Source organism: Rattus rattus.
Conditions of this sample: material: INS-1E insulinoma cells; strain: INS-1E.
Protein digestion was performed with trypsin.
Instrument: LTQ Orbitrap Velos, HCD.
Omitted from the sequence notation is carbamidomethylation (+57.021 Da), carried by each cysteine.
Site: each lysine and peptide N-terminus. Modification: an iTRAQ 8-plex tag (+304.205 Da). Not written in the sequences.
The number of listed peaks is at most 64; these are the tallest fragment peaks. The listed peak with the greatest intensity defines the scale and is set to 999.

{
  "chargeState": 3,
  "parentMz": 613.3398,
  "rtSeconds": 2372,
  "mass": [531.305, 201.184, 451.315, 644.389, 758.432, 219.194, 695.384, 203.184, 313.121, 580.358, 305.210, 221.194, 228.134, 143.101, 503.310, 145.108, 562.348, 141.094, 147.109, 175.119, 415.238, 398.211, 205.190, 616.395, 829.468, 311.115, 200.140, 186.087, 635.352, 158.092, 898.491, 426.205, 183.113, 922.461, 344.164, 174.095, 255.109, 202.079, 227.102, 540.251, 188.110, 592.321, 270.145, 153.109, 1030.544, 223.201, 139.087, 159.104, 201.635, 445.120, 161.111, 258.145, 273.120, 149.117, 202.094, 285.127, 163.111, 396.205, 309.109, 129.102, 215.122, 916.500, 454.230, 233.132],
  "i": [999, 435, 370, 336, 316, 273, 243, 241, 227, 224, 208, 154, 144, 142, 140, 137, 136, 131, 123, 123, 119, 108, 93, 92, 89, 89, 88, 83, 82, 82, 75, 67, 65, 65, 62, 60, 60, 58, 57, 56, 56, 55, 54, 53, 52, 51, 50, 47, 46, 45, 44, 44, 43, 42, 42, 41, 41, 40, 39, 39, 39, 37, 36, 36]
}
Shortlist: {"PEINASNLDEK": 0.99}
PTMs: only the fixed ones
Elemental formula: C65[13C]14H132N20[15N]2O27
Share of listed intensity explained: 50%
From protein: Isopentenyl-diphosphate Delta-isomerase 1 (Idi1, O35760)
Protein positions: 2-12
Precursor neutral mass: 1836.998 Da
Peak identities:
ion	m/z
int(NA-CO)	158.092
int(NA)	186.087
int(IN-CO)	200.140
int(SN)	202.079
int(IN)	228.134
int(NAS-H2O)	255.109
int(NAS)	273.120
whole tag	305.210
y1	451.315
a2	503.310
b2	531.305
y2-H2O	562.348
y2	580.358
a3	616.395
b3	644.389
y3	695.384
b4	758.432
b5	829.468
b6-H2O	898.491
b6	916.500
b7	1030.544